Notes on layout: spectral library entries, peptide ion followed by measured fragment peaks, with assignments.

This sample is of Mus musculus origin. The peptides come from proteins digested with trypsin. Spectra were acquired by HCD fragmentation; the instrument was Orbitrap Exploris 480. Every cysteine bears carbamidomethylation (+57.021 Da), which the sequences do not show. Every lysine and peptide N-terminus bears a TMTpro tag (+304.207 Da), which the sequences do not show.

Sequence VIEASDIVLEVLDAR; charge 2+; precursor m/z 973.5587
102.172   8
120.081   10
136.076   37
136.149   7
158.093   9 y1-17
175.119   24 y1
226.785   7
227.477   8
227.484   8
230.170   15
246.156   100 y2
305.214   25 cleaved tag
376.288   27 a1
404.282   41 b1
451.320   22
503.249   8
517.368   12 b2
573.337   10 y5
646.411   11 b3
717.446   14 b4
749.391   7
805.411   7
877.455   9
919.504   34 b6
1005.494   20
1006.500   21
1027.616   31 y9
1032.590   13 b7
1142.643   16 y10
1150.224   7
1229.677   8 y11
1300.711   22 y12
1429.757   27 y13
1542.838   33 y14
1642.087   7
1784.981   15
1785.976   28
1788.982   25
1791.004   32
1895.535   9
Probability: 0.99